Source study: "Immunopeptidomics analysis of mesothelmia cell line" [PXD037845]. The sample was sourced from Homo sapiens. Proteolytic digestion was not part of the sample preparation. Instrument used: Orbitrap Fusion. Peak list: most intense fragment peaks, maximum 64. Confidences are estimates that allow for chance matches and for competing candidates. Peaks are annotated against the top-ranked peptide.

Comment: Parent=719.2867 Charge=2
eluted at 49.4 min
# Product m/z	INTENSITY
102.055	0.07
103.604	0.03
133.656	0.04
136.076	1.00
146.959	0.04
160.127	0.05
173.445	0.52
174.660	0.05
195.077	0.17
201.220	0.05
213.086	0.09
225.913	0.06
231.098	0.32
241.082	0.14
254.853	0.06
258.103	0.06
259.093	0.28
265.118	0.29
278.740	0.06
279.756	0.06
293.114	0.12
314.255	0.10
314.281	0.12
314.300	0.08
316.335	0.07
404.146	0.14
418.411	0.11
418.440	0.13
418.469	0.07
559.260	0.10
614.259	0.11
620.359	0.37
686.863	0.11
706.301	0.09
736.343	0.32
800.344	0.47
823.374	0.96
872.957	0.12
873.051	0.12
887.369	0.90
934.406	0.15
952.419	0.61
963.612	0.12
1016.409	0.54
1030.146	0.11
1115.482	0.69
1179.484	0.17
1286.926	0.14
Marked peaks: y4 = 614.259, y5 = 800.344, y6 = 887.369, y7 = 1016.409, y8 = 1179.484, b2 = 259.093, y2-CH4SO = 265.118, y5-CH4SO = 736.343, y6-CH4SO = 823.374, y7-CH4SO = 952.419, y8-CH4SO = 1115.482, b2-H2O = 241.082, b3-H2O = 404.146, a1 = 102.055, a2 = 231.098, internal ESWR = 559.260, imm. Y = 136.076
Candidates:
- EEYESWREM(ox)Y	0.99
Formula: C63H84N14O23S; Monoisotopic mass: 1436.5554 Da; Matched intensity: 67%; Bond coverage: 5 of 9; Source protein: Elongin-A (ELOA, Q14241); Location: 621-630; Species: Homo sapiens; Neutral mass: 1436.559 Da